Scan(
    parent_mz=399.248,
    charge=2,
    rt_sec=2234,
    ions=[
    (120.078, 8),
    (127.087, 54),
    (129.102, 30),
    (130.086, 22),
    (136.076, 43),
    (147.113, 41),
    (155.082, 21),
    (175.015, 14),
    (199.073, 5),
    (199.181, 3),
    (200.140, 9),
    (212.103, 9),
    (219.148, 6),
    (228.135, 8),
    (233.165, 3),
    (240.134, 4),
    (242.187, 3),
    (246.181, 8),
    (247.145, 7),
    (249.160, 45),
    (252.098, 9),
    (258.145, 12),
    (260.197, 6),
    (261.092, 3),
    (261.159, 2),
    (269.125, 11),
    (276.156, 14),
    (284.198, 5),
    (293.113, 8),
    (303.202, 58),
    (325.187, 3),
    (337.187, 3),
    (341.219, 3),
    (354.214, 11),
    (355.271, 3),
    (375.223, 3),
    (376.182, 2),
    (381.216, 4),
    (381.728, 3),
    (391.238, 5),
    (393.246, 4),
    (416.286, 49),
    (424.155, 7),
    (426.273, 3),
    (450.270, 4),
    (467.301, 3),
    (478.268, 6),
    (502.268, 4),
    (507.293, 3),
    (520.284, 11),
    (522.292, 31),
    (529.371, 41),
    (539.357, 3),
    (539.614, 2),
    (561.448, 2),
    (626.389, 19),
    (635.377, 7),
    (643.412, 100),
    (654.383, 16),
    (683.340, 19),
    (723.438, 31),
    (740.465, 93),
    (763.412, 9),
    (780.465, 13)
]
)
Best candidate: GPNLLGVK - very strong
Mods: none
Calculated monoisotopic mass: 796.4807 Da
Explained intensity: 64%
Bonds covered: 7 of 7
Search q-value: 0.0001
From protein: Aconitate hydratase (PF3D7_1342100, Q8IDR8)
Residues: 798-805
Organism: Plasmodium falciparum
Measured neutral mass: 796.481 Da
Annotation:
a2+: 127.087
y1-H2O+: 129.102
y1-NH3+: 130.086
y1+: 147.113
b2+: 155.082
internal-NL-CO: 200.140
internal-PN: 212.103
internal-NL: 228.135
y2+: 246.181
b3-NH3+: 252.098
b3+: 269.125
internal-LLG: 284.198
y3+: 303.202
internal-PNL: 325.187
internal-NLL: 341.219
y4+: 416.286
b5-NH3+: 478.268
y5+: 529.371
y6-NH3+: 626.389
y6+: 643.412
y7-NH3+: 723.438
y7+: 740.465

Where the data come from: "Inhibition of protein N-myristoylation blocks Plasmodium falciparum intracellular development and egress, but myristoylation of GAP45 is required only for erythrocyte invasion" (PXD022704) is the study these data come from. Sample from Plasmodium falciparum 3D7. Experimental condition: strain: 3D7; material: schizont-stage parasites (saponin-lysed infected erythrocytes); treatment: vehicle (DMSO); time: 11 hours labelling, 34 to 45 hours post-invasion; medium: RPMI 1640 with Albumax II; extract: YnMyr-labelled proteins, neutravidin enriched. The digest was prepared with trypsin. For these measurements the instrument was Q Exactive.